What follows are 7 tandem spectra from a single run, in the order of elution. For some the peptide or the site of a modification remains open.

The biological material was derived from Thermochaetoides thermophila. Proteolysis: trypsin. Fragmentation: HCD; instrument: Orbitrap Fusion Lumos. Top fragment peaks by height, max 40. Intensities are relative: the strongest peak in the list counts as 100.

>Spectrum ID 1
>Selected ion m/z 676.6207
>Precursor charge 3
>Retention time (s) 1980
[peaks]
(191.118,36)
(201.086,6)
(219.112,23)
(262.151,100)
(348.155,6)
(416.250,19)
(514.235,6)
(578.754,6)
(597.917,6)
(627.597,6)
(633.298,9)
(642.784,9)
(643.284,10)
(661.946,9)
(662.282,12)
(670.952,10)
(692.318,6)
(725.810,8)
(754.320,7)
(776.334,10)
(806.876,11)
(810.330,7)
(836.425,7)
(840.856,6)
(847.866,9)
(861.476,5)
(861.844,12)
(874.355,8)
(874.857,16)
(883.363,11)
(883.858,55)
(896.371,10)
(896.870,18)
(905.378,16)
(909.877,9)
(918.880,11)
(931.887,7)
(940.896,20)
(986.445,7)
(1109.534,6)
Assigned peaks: none
Candidates: no peptide assigned

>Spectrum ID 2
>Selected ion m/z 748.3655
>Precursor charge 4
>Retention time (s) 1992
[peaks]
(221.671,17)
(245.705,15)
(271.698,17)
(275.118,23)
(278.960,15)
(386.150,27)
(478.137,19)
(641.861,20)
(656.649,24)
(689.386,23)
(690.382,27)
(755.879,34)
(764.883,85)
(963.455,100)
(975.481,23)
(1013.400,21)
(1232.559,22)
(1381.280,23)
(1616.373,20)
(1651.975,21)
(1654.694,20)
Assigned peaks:
  689.386 y(7)
  963.455 y(10)
  764.883 b(14)^2+
  755.879 b(14)-H2O^2+
  386.150 internal PC(cam)Q
Candidates:
1. TPVGKFHVQAC(cam)TTTPC(cam)QLGGC(cam)GSDAIVK with an M+1 precursor (confidence 0.60)

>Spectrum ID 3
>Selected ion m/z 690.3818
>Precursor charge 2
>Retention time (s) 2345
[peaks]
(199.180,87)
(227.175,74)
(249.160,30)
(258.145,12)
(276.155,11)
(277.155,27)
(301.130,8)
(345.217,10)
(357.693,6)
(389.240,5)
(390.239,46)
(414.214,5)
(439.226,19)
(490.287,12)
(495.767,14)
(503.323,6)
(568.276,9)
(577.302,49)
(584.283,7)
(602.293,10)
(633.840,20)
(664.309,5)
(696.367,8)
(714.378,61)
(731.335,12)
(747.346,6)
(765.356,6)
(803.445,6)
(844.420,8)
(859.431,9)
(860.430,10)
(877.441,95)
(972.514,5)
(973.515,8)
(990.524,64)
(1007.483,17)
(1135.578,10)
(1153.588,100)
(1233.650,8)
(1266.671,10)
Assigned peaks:
  276.155 y(2)
  389.240 y(3)
  490.287 y(4)
  714.378 y(6)
  357.693 y(6)^2+
  877.441 y(7)
  439.226 y(7)^2+
  990.524 y(8)
  495.767 y(8)^2+
  1153.588 y(9)
  577.302 y(9)^2+
  1266.671 y(10)
  633.840 y(10)^2+
  227.175 b(2)
  390.239 b(3)
  503.323 b(4)
  803.445 b(6)
  1233.650 b(10)
  258.145 y(2)-H2O
  696.367 y(6)-H2O
  859.431 y(7)-H2O
  972.514 y(8)-H2O
  1135.578 y(9)-H2O
  973.515 b(8)-H2O
  199.180 a(2)
  249.160 internal LY-CO
  277.155 internal LY
  301.130 internal YH
  414.214 internal LYH
Candidates:
1. LLYLYHSTLEK (confidence 0.99)
Modifications: none
Error: -0.4 ppm
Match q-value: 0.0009
Taxon: Chaetomium thermophilum
Residues the ladder does not order: none

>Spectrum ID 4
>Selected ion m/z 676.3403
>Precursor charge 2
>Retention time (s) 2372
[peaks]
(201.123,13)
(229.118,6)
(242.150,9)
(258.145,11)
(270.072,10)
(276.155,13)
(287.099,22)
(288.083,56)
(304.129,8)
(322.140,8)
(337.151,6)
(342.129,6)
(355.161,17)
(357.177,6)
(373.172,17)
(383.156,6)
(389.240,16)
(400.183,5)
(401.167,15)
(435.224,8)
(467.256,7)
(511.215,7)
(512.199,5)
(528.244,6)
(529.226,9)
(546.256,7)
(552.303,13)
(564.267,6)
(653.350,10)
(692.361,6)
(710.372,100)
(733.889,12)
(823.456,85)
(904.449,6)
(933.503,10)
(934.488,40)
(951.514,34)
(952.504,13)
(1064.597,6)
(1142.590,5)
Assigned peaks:
  276.155 y(2)
  389.240 y(3)
  552.303 y(4)
  653.350 y(5)
  710.372 y(6)
  823.456 y(7)
  951.514 y(8)
  1064.597 y(9)
  288.083 b(3)
  401.167 b(4)
  529.226 b(5)
  258.145 y(2)-H2O
  692.361 y(6)-H2O
  933.503 y(8)-H2O
  934.488 y(8)-NH3
  467.256 y(8)-H2O^2+
  270.072 b(3)-H2O
  383.156 b(4)-H2O
  511.215 b(5)-H2O
  512.199 b(5)-NH3
  373.172 a(4)
  201.123 internal DL-CO
  229.118 internal DL
  242.150 internal LQ
  304.129 internal GTY-H2O
  322.140 internal GTY
  357.177 internal DLQ
  435.224 internal IGTY
Candidates:
1. GN(deam)DLQIGTYLEK (confidence 0.95)
Modifications: deamidation on N2
Error: -0.5 ppm
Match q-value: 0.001
Taxon: Chaetomium thermophilum
Residues the ladder does not order: G1-D3, E11-K12

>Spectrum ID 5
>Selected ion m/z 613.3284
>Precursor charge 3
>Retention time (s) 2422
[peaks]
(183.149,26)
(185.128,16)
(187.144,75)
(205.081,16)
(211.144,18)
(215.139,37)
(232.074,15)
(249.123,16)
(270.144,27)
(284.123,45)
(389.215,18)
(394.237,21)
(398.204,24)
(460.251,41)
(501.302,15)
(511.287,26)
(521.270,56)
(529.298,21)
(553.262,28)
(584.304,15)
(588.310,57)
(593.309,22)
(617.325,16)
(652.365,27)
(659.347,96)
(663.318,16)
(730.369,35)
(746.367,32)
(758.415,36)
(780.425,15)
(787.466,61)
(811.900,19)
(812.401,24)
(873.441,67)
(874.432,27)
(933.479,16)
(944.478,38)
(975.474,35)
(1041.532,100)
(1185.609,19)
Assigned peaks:
  617.325 y(5)
  746.367 y(6)
  874.432 y(7)
  975.474 y(8)
  1185.609 y(10)
  593.309 y(10)^2+
  185.128 b(2)
  652.365 b(7)
  584.304 y(10)-H2O^2+
  521.270 b(6)-H2O
  284.123 internal GEP
Candidates:
1. IAAGEPLPLTQEEIEAR with an M+1 precursor (confidence 0.90)
Modifications: none
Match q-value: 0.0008
Taxon: Chaetomium thermophilum
Residues the ladder does not order: I1-A2, A3-L7, P8-L9, E13-R17

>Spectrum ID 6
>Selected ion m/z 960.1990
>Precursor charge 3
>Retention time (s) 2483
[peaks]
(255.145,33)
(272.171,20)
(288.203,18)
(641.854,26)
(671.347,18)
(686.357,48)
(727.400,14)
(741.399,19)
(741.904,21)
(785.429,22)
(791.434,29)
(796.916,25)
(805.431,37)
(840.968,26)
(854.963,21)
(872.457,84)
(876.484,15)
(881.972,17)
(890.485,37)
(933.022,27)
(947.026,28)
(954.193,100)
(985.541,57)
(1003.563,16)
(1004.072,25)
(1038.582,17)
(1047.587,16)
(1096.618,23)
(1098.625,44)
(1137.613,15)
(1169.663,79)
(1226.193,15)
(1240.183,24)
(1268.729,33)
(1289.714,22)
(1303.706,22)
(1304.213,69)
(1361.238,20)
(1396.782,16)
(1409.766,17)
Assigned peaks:
  272.171 y(2)
  686.357 y(7)
  785.429 y(8)
  872.457 y(9)
  985.541 y(10)
  1098.625 y(11)
  1169.663 y(12)
  1268.729 y(13)
  1396.782 y(14)
  1004.072 y(20)^2+
  1047.587 y(21)^2+
  1304.213 y(25)^2+
  1361.238 y(26)^2+
  641.854 b(11)^2+
  741.399 b(13)^2+
  805.431 b(14)^2+
  854.963 b(15)^2+
  890.485 b(16)^2+
  947.026 b(17)^2+
  1003.563 b(18)^2+
  1096.618 b(20)^2+
  1303.706 b(25)^2+
  255.145 y(2)-NH3
  1137.613 b(10)-NH3
  796.916 b(14)-NH3^2+
  881.972 b(16)-NH3^2+
  954.193 parent-NH3^3+
  741.904 b(13)^2+ M+1
Candidates:
1. RNYPRPSVIAQAQQVALLSVGSAAQPR with an M+1 precursor (confidence 0.99)
Modifications: none
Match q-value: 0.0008
Taxon: Chaetomium thermophilum
Residues the ladder does not order: Y3-P6, V8-Q11, A12-Q13, G21-Q25, P26-R27

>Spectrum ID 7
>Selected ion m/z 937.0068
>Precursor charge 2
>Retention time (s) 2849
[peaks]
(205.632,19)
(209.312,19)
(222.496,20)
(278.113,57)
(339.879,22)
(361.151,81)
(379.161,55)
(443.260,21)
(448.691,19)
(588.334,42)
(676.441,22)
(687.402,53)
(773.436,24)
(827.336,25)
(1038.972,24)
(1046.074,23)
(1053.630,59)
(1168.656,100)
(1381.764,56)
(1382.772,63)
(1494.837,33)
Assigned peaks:
  588.334 y(5)
  687.402 y(6)
  1053.630 y(10)
  1168.656 y(11)
  1381.764 y(14)
  1494.837 y(15)
  278.113 b(2)
  379.161 b(3)
  361.151 b(3)-H2O
  1382.772 y(14) M+1
Candidates:
1. YNTIGGVN(deam)GPLVVLDNVK (confidence 0.90)
Modifications: deamidation on N8
Error: -0.1 ppm
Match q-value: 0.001
Taxon: Chaetomium thermophilum
Residues the ladder does not order: Y1-N2, G5-V7, G9-V12, L14-K18